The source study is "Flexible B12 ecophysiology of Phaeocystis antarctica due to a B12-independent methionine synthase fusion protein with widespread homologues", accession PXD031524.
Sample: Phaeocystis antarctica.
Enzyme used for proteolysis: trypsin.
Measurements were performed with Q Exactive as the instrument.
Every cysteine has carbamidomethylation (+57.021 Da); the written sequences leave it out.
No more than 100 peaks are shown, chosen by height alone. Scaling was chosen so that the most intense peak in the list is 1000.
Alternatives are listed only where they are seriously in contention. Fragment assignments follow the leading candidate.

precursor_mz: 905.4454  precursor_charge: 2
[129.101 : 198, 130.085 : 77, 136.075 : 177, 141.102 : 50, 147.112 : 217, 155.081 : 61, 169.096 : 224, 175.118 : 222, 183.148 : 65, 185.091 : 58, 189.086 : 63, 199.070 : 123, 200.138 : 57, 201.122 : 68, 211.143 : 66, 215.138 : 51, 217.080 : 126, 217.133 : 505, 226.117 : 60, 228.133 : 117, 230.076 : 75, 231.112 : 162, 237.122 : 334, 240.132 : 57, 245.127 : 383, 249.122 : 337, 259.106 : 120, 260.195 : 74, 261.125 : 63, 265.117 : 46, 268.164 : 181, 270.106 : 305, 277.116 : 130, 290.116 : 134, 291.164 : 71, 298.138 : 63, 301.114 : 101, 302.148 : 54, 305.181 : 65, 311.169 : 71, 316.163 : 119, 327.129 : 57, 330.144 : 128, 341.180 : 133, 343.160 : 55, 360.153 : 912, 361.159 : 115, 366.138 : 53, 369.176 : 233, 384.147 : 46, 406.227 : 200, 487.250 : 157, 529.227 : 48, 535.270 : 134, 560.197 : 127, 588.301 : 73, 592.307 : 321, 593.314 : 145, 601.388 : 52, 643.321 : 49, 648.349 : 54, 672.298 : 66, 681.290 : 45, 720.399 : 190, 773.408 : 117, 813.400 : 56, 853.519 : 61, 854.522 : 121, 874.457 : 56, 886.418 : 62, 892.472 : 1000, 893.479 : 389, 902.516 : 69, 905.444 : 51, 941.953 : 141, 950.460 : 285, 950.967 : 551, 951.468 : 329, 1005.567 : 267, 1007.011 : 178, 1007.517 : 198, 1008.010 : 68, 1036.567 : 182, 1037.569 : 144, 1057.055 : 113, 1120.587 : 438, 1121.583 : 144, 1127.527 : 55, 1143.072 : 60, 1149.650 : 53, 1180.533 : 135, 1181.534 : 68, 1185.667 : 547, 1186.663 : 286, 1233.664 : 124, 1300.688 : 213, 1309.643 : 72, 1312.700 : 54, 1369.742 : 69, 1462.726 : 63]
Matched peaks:
- y1 +K, 147.112
- y3 +SA, 305.181
- y4 +T, 406.227
- y5 +E, 535.270
- y6 +L, 648.349
- y8 +PF, 892.472
- y9 +I, 1005.567
- y10 +D, 1120.587
- y11 +L, 1233.664
- y13 +DN, 1462.726
- b2 +EF, 277.116
- y1-H2O, 129.101
- y1-NH3, 130.085
- y2-H2O, 200.138
- y2-NH3, 201.122
- y8-H2O, 874.457
- b2-H2O, 259.106
- b3-H2O, 330.144
- b5-NH3, 560.197
- b6-H2O, 672.298
- a2, 249.122
- p++, 905.444
- ADN internal, 301.114
- DNL internal, 343.160
- PFLE internal, 487.250
- PFLET internal, 588.301
- y8 isotope, 893.479
- y10 isotope, 1121.583
Ranking:
  EFADNLDIPFLETSAK 99%
Modifications: none | Mass error: -3.9 ppm | Bonds covered: 11 of 15 | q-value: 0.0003 | From protein: Uncharacterized protein (PANT1444_LOCUS11484, A0A7S0HMK3) | Organism: Phaeocystis antarctica | Order not shown by the fragments: E1-F2, D4-N5, P9-F10, S14-A15